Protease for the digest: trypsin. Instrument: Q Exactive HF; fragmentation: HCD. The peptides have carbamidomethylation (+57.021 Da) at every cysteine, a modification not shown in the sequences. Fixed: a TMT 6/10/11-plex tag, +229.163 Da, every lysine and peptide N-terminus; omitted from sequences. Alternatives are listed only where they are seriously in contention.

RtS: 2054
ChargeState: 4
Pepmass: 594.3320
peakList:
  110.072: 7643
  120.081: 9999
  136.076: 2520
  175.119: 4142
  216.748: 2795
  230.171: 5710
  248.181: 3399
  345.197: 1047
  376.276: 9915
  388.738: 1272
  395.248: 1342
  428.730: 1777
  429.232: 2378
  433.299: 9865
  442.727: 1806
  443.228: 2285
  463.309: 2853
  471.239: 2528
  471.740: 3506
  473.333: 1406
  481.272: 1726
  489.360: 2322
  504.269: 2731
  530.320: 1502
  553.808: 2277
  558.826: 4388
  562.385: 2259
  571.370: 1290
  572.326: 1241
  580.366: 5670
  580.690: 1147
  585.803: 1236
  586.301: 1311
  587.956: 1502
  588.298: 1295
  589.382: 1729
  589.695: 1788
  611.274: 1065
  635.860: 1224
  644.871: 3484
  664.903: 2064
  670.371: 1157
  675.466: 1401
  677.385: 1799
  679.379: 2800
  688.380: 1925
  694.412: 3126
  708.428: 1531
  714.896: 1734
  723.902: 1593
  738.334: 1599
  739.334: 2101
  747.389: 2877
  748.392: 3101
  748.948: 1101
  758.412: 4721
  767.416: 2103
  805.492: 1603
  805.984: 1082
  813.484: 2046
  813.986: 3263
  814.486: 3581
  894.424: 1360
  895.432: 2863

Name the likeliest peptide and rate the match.
#1 KSDAAQGATSASFNFGK: firm

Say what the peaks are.
120.08: Imm-F, 376.28: y1, 433.30: y2, 230.17: whole tag, 580.37: y3, 758.41: b12-18(2+), 558.83: b7(2+), 644.87: b9(2+), 694.41: y4, 679.38: b10-18(2+), 767.42: b12(2+), 688.38: b10(2+), 677.39: y4-17, 714.90: b11-18(2+), 723.90: b11(2+), 530.32: b6(2+), 395.25: b3(2+), 586.30: y9-17(2+) M+1, 585.80: y9-17(2+), 635.86: b9-18(2+)

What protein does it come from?
Nuclear pore complex protein Nup50 (Nup50, O08587), residues 258 to 274.

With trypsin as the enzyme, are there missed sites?
Cleavage did not occur after K1; the total is 1.